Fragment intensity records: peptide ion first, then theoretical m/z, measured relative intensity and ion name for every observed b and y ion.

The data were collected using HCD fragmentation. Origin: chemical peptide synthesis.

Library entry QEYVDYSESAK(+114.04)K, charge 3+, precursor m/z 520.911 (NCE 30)
147.113(11) y(1)
258.108(14) b(2)
382.201(4) y(6) 2+
389.251(30) y(2)
421.172(11) b(3)
460.288(34) y(3)
463.733(3) y(7) 2+
520.240(11) b(4)
547.320(100) y(4)
635.267(38) b(5)
676.362(41) y(5)
763.394(39) y(6)
798.330(13) b(6)
926.458(6) y(7)
1041.485(7) y(8)

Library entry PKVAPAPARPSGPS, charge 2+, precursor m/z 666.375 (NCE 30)
203.103(3) y(2)
226.155(33) b(2)
325.223(29) b(3)
384.704(2) y(8) 2+
396.261(40) b(4)
444.209(2) y(5)
468.749(4) y(10) 2+
493.313(2) b(5)
504.267(2) y(11) 2+
564.350(5) b(6)
617.849(9) y(13) 2+
768.400(13) y(8)
839.437(5) y(9)
888.541(1) b(9)
936.490(100) y(10)
1007.527(37) y(11)
1106.595(29) y(12)

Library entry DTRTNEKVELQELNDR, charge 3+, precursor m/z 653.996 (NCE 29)
175.119(32) y(1)
373.183(5) b(3)
387.691(5) y(6) 2+
404.189(21) y(3)
423.209(13) b(7) 2+
444.233(8) y(7) 2+
472.743(76) b(8) 2+
517.273(47) y(4)
537.265(63) b(9) 2+
558.288(8) y(9) 2+
588.274(13) b(5)
593.807(45) b(10) 2+
622.336(11) y(10) 2+
646.315(82) y(5)
657.836(18) b(11) 2+
717.316(61) b(6)
722.357(13) b(12) 2+
774.374(100) y(6)
778.899(8) b(13) 2+
794.402(5) y(13) 2+
835.921(11) b(14) 2+
845.411(47) b(7)
887.458(76) y(7)
893.434(26) b(15) 2+
944.480(11) b(8)
1016.501(87) y(8)
1073.522(11) b(9)
1115.569(32) y(9)

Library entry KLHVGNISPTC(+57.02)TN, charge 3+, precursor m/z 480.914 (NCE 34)
133.061(100) y(1)
234.108(29) y(2)
242.186(3) b(2)
268.171(1) b(5) 2+
325.193(6) b(6) 2+
379.245(10) b(3)
381.735(14) b(7) 2+
394.139(4) y(3)
425.251(43) b(8) 2+
473.777(12) b(9) 2+
478.314(10) b(4)
524.301(9) b(10) 2+
535.335(3) b(5)
592.240(4) y(5)
604.316(3) b(11) 2+
649.378(14) b(6)
762.462(16) b(7)
849.494(33) b(8)
1047.595(4) b(10)

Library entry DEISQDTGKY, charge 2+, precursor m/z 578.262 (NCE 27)
182.081(6) y(1)
245.077(42) b(2)
310.176(2) y(2)
358.161(7) b(3)
367.198(3) y(3)
445.193(3) b(4)
456.227(5) y(8) 2+
468.245(4) y(4)
583.272(7) y(5)
711.331(7) y(6)
789.326(1) b(7)
798.363(42) y(7)
911.447(100) y(8)

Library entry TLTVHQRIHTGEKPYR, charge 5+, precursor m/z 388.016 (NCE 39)
175.119(63) y(1)
215.139(11) b(2)
218.121(15) y(3) 2+
338.182(48) y(2)
375.201(7) y(6) 2+
425.725(3) y(7) 2+
435.235(100) y(3)
462.253(1) y(11) 3+
494.254(5) y(8) 2+
507.939(13) y(12) 3+
563.330(26) y(4)
628.847(5) y(10) 2+
692.373(7) y(5)
692.876(19) y(11) 2+
749.394(18) y(6)
761.405(10) y(12) 2+
850.442(16) y(7)
987.501(4) y(8)
1100.585(2) y(9)

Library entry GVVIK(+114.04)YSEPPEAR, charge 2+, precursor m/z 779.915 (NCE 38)
157.097(17) b(2)
175.119(14) y(1)
246.156(25) y(2)
256.166(40) b(3)
369.250(3) b(4)
375.199(1) y(3)
472.251(6) y(4)
569.304(100) y(5)
595.794(1) y(9) 2+
611.388(2) b(5)
698.347(6) y(6)
785.379(29) y(7)
948.442(39) y(8)
1190.580(12) y(9)
1303.664(3) y(10)

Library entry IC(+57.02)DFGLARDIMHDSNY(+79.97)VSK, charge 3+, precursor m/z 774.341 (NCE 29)
147.113(17) y(1)
234.145(27) y(2)
274.122(37) b(2)
333.213(7) y(3)
389.149(35) b(3)
515.206(31) y(8) 2+
524.748(8) b(9) 2+
576.243(8) y(4)
580.726(9) y(9) 2+
637.268(10) y(10) 2+
690.286(5) y(5)
715.339(10) b(12) 2+
772.853(16) b(13) 2+
777.318(37) y(6)
808.350(12) y(13) 2+
864.892(10) y(14) 2+
873.390(14) b(15) 2+
892.345(33) y(7)
893.403(47) y(15) 2+
966.937(58) y(16) 2+
994.905(16) b(16) 2+
1024.451(100) y(17) 2+
1029.404(21) y(8)
1044.439(14) b(17) 2+
1048.488(20) b(9)
1087.955(8) b(18) 2+
1104.466(54) y(18) 2+
1160.444(11) y(9)
1292.613(15) b(11)

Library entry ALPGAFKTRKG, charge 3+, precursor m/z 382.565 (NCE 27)
185.128(8) b(2)
368.727(2) y(6) 2+
404.245(4) y(7) 2+
432.756(19) y(8) 2+
461.283(6) y(4)
481.283(100) y(9) 2+
589.378(5) y(5)
736.446(4) y(6)
807.484(2) y(7)
864.505(4) y(8)

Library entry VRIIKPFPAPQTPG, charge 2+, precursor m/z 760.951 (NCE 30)
173.092(78) y(2)
256.177(11) b(2)
274.140(39) y(3)
369.261(5) b(3)
427.784(3) b(7) 2+
476.311(3) b(8) 2+
482.345(33) b(4)
499.251(50) y(5)
511.829(14) b(9) 2+
560.355(7) b(10) 2+
570.288(4) y(6)
610.440(48) b(5)
624.385(34) b(11) 2+
667.341(18) y(7)
674.909(100) b(12) 2+
707.493(4) b(6)
723.435(5) b(13) 2+
814.409(2) y(8)
854.561(40) b(7)
911.462(16) y(9)
951.614(6) b(8)
1022.651(90) b(9)
1039.557(5) y(10)
1119.704(2) b(10)
1247.762(16) b(11)
1265.725(3) y(12)
1348.810(18) b(12)

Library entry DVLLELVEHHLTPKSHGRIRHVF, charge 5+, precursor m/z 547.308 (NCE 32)
166.086(30) y(1)
215.103(42) b(2)
265.155(2) y(2)
328.187(9) b(3)
441.271(2) b(4)
445.258(5) y(11) 3+
511.294(2) y(8) 2+
542.307(2) b(14) 3+
554.810(5) y(9) 2+
562.322(9) y(14) 3+
570.313(2) b(5)
608.008(27) y(15) 3+
618.857(3) y(10) 2+
651.022(17) y(16) 3+
667.384(27) y(11) 2+
684.045(36) y(17) 3+
717.907(20) y(12) 2+
721.740(67) y(18) 3+
764.754(100) y(19) 3+
774.450(27) y(13) 2+
802.449(28) y(20) 3+
842.979(32) y(14) 2+
911.508(9) b(8)
976.030(3) y(16) 2+
1025.564(2) y(17) 2+

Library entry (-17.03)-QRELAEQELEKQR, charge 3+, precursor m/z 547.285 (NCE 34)
175.119(23) y(1)
216.140(8) y(3) 2+
268.140(10) b(2)
280.661(7) y(4) 2+
291.156(5) b(5) 2+
303.178(23) y(2)
337.203(25) y(5) 2+
355.677(7) b(6) 2+
397.183(13) b(3)
401.725(9) y(6) 2+
419.706(3) b(7) 2+
431.272(56) y(3)
465.754(8) y(7) 2+
484.228(5) b(8) 2+
510.267(43) b(4)
530.275(8) y(8) 2+
560.315(100) y(4)
565.794(9) y(9) 2+
581.304(95) b(5)
673.399(86) y(5)
686.857(3) y(11) 2+
710.347(99) b(6)
733.368(3) b(12) 2+
802.442(50) y(6)
838.405(44) b(7)
930.500(12) y(7)
967.448(51) b(8)
1059.543(3) y(8)
1080.532(7) b(9)
1209.575(6) b(10)

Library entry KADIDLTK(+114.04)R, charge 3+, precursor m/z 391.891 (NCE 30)
175.119(28) y(1)
200.139(4) b(2)
259.656(5) y(3) 2+
272.142(2) b(5) 2+
315.166(23) b(3)
316.198(4) y(4) 2+
417.257(50) y(2)
428.250(31) b(4)
518.305(99) y(3)
543.277(100) b(5)
631.389(26) y(4)
656.361(14) b(6)
746.416(21) y(5)

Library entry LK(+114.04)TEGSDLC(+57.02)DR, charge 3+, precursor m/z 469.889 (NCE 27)
175.119(14) y(1)
225.592(4) y(3) 2+
282.134(12) y(4) 2+
290.146(18) y(2)
293.663(2) b(4) 2+
339.647(2) y(5) 2+
356.229(11) b(2)
365.690(3) b(6) 2+
411.674(2) y(7) 2+
423.204(4) b(7) 2+
450.177(100) y(3)
457.277(3) b(3)
563.261(40) y(4)
586.320(7) b(4)
643.341(9) b(5)
678.288(28) y(5)
730.373(5) b(6)
765.320(4) y(6)
822.341(7) y(7)
845.400(30) b(7)
958.484(2) b(8)